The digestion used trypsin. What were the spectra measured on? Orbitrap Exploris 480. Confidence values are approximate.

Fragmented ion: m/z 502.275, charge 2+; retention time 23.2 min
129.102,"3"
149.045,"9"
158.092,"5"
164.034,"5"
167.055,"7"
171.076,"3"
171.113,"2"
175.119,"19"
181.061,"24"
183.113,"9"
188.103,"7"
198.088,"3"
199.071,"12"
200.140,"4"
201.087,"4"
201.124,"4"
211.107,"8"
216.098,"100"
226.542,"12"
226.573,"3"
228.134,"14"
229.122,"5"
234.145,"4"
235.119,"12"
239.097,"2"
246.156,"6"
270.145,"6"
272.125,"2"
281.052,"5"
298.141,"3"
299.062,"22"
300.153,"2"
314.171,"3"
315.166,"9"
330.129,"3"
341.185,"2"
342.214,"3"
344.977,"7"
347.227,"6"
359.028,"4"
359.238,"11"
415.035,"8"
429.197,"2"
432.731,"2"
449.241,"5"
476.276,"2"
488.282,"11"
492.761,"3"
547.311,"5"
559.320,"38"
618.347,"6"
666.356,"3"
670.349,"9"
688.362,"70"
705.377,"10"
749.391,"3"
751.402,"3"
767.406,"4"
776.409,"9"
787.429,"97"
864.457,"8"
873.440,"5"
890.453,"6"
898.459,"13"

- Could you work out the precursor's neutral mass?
  Applying (m/z − 1.00728) × 2 yields 1002.535 Da.

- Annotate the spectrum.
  [(129.102, "y1-18"), (200.140, "a2"), (211.107, "b2-17"), (228.134, "b2"), (234.145, "y2"), (272.125, "internal AAE"), (314.171, "internal AEL"), (347.227, "y3"), (476.276, "y4"), (547.311, "y5"), (618.347, "y6"), (688.362, "y7-17"), (705.377, "y7"), (776.409, "y8"), (873.440, "y9-17"), (890.453, "y9")]

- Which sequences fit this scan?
  1. LNASAAELSK (secure)
Apparently also in the isolation window: SQVEAELAR, charge 2, m/z 501.76; its peaks: y1 175.119, b2 216.098, y2 246.156, b3 315.166, y3 359.238, y4 488.282, y5 559.320, y7 787.429